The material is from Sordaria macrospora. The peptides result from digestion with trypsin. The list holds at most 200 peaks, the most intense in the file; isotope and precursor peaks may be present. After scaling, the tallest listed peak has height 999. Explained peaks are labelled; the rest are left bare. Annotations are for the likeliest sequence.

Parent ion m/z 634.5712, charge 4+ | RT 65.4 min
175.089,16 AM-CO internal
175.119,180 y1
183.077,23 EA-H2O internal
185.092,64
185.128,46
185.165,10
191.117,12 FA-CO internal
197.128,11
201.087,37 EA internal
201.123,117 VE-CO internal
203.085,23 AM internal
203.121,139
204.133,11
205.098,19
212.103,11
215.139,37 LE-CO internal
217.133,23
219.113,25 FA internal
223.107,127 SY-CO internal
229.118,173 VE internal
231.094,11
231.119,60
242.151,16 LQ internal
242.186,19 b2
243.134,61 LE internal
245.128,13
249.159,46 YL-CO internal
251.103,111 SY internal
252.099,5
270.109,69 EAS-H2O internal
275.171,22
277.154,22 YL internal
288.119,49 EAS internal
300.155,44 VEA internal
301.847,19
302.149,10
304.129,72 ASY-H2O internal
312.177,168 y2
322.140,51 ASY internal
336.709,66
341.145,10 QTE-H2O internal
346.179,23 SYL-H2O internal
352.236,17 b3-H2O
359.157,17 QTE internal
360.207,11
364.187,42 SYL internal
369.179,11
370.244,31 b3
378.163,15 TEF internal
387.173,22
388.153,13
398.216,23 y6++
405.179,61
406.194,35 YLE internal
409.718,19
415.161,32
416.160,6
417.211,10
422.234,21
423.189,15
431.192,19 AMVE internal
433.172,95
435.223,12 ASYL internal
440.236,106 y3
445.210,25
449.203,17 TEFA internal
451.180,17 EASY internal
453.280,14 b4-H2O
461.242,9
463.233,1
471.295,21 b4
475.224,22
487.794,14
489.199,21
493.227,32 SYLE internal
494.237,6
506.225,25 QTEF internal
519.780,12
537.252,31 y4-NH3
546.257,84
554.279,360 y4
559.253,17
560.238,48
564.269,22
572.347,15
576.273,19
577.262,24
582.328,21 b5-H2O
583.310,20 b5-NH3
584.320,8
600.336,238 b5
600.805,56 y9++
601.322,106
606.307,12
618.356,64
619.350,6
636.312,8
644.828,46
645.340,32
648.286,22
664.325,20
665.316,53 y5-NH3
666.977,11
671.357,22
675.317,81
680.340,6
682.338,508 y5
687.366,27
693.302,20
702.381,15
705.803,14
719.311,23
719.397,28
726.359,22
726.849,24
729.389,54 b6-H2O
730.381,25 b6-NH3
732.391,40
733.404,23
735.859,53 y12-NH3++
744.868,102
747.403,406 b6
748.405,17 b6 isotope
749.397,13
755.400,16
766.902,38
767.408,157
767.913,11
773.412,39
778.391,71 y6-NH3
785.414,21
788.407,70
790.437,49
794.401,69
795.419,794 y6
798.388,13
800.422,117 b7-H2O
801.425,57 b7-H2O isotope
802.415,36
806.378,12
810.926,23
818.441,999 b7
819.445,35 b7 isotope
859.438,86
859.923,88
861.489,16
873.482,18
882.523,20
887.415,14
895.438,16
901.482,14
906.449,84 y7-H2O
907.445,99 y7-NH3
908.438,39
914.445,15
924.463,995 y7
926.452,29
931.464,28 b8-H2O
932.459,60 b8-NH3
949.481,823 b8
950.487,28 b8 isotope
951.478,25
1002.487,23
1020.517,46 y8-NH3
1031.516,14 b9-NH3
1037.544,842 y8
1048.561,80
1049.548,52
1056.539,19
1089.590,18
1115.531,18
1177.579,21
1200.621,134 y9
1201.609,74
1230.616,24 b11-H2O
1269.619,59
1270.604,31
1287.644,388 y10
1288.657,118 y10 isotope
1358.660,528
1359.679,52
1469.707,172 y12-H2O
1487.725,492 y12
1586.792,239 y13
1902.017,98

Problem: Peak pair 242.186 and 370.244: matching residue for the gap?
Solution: Taking the difference yields 128.058, in agreement with glutamine (Q), residue mass 128.059.

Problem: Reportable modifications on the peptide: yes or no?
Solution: Nope.

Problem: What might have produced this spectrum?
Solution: KLQTEFAMVEASYLELQNQHR
Confidence: 99%